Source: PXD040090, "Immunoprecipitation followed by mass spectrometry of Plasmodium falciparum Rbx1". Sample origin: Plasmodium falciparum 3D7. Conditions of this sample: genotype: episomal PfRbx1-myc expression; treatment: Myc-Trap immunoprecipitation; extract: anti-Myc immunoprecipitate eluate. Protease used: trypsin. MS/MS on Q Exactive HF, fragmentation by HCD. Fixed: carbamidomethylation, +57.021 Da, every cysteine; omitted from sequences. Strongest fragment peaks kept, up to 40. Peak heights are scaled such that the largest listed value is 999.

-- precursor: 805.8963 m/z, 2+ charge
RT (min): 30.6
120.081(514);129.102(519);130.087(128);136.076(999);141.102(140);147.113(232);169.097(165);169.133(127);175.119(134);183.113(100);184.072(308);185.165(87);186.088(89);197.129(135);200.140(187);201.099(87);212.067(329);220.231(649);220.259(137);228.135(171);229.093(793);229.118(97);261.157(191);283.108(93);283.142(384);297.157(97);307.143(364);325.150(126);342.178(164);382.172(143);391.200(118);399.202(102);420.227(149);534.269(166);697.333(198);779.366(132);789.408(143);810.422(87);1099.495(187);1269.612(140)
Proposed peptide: NNLGISSDIYNLCK
Estimated confidence: 99%
Not ruled out: none close
Chemical formula: C68H111N19O24S
Calculated monoisotopic mass: 1609.7770 Da
Precursor error: +0.6 ppm
Intensity explained: 60%
Bonds covered: 10 of 13
Neutral mass: 1609.778 Da
Peak labels: 136.076 Y immonium; 229.093 b2; 129.102 y1-H2O; 307.143 y2; 212.067 b2-NH3; 147.113 y1; 697.333 y5; 200.140 internal NL-CO; 1099.495 y9; 228.135 internal NL; 534.269 y4; 342.178 b3; 420.227 y3; 382.172 b4-NH3; 1269.612 y11; 130.087 y1-NH3; 325.150 b3-NH3; 391.200 internal IYN; 399.202 b4; 229.118 internal DI; 201.099 a2; 810.422 y6